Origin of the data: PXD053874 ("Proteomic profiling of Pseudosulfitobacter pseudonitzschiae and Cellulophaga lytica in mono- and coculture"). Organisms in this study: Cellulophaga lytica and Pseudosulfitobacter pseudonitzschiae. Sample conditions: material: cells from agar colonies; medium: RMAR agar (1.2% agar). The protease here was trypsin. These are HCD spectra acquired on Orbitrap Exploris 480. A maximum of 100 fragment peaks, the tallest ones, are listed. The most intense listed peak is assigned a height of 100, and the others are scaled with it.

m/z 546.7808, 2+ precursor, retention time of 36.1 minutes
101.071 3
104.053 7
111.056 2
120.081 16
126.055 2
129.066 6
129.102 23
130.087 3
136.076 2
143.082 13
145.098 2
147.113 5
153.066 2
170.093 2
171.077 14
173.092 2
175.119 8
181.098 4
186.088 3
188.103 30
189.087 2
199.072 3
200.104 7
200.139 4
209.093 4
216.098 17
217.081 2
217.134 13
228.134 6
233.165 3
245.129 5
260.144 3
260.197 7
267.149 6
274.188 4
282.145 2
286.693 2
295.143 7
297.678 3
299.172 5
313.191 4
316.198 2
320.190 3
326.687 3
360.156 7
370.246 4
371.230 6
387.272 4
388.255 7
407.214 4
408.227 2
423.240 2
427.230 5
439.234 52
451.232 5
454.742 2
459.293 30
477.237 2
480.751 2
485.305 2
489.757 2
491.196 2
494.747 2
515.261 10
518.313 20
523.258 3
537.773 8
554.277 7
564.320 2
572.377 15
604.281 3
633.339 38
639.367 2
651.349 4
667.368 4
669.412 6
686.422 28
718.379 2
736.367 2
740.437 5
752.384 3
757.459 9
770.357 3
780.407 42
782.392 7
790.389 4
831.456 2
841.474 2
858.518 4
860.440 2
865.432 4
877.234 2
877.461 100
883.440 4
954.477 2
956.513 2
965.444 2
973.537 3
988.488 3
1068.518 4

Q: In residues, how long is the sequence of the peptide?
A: It contains 9 residues.

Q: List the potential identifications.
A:
1) NTPFDMLVR	99%

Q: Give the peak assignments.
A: 175.119 is y1; 274.188 is y2; 387.272 is y3; 518.313 is y4; 633.339 is y5; 780.407 is y6; 877.461 is y7; 439.234 is y7^2; 489.757 is y8^2; 216.098 is b2; 370.246 is y3-NH3; 860.440 is y7-NH3; 480.751 is y8-H2O^2; 199.072 is b2-NH3; 295.143 is b3-H2O; 188.103 is a2; 537.773 is precursor-H2O^2; 217.134 is int PF-CO; 245.129 is int PF; 360.156 is int PFD; 491.196 is int PFDM; 604.281 is int PFDML; 104.053 is immonium M; 120.081 is immonium F
Likely co-fragmented peptide: MKFFIDTANLAQIK (3+, m/z 547.30): 147.113 is y1; 260.144 is b2; 260.197 is y2; 388.255 is y3; 407.214 is b3; 459.293 is y4; 554.277 is b4; 572.377 is y5; 667.368 is b5; 686.422 is y6; 757.459 is y7; 782.392 is b6; 883.440 is b7; 954.477 is b8; 973.537 is y9; 1068.518 is b9